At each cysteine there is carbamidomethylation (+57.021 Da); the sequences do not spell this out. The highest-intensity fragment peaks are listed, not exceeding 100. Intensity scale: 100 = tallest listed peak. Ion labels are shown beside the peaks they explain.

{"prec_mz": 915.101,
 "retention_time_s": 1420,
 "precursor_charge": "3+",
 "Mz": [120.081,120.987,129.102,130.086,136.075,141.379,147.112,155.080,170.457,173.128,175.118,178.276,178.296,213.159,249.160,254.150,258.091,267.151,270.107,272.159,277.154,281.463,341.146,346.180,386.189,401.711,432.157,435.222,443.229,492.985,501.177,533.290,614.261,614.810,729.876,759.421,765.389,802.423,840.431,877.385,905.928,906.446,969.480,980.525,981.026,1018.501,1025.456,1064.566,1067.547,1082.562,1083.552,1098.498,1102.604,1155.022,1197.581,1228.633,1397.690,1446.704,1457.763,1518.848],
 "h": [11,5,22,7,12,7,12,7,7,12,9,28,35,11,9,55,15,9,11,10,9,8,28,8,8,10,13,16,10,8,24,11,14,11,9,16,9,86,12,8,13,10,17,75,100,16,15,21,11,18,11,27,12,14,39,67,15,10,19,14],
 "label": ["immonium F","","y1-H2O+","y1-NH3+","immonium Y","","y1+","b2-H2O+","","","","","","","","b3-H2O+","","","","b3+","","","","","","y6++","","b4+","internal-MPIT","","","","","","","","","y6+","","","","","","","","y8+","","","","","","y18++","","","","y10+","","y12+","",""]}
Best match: ATVYIFENQACSMPITDPCELRK - 0.90
PTMs: only the fixed ones; Cleavages seen: 8 of 22; Protein match: Spermatogenesis-associated protein 20 (Spata20, Q80YT5); Residues: 764-786; Stretches of unproven order: A1-V3, F6-C11, S12-M13, P14-I15, T16-D17, P18-R22

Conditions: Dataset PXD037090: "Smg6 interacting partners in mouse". Organism of origin: Mus musculus. Conditions of this sample: material: chromatoid body from testis; genotype: control (Smg6 floxed, Ngn3-Cre negative); extract: DDX4 immunoprecipitation (chromatoid body isolation). The peptides result from digestion with trypsin. The measurements used LTQ Orbitrap Elite as the mass spectrometer and HCD for fragmentation.